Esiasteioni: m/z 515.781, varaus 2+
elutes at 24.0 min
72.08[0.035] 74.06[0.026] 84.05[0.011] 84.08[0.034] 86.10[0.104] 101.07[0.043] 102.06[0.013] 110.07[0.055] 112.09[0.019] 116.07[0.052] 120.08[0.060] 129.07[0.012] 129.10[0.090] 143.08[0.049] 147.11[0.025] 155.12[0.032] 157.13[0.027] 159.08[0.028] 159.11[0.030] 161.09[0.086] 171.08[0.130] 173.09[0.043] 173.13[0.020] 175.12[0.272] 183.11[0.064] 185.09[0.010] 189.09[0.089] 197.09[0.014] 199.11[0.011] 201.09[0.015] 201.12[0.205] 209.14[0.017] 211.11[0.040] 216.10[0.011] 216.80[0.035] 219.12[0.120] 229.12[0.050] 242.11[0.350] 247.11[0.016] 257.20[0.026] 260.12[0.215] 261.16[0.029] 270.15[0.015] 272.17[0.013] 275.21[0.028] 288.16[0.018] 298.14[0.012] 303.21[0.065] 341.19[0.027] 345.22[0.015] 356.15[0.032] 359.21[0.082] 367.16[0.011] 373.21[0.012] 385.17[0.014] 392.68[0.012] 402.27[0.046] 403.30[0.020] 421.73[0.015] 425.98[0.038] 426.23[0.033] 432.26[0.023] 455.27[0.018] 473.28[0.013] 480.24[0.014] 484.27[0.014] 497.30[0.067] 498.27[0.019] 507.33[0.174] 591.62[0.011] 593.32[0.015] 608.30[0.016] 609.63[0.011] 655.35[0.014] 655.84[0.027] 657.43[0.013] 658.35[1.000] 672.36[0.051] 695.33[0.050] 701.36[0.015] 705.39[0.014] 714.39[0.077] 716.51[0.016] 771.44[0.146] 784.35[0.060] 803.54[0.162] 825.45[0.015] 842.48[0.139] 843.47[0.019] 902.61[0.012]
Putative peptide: STALPEEKR
P(correct): 95%
Modifications: none | Calculated monoisotopic mass: 1029.5455 Da | Explained intensity: 53% | Cleavages seen: 6 of 8 | Source protein: Capping protein-inhibiting regulator of actin dynamics (CRACD, Q6ZU35) | Taxon: Homo sapiens | Precursor neutral mass: 1029.547 Da | Order not shown by the fragments: S1-T2, P5-E6
Peak identities:
658.35	y5
242.11	b3-H2O
175.12	y1
260.12	b3
771.44	y6
842.48	y7
171.08	b2-H2O
86.10	imm. L/I
189.09	b2
161.09	a2
303.21	y2
173.09	internal TA
84.08	imm. K-NH3
356.15	internal PEE
74.06	imm. T
432.26	y3
112.09	imm. R-NH3
825.45	y7-NH3
345.22	a4
102.06	imm. E
373.21	b4
84.05	imm. E-H2O

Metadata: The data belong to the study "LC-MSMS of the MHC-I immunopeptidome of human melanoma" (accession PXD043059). Origin (species): Homo sapiens. Conditions of this sample: extract: MHC class I immunoprecipitated peptides. Note that the peptides were measured with no protease digestion. What were the spectra measured on? orbitrap.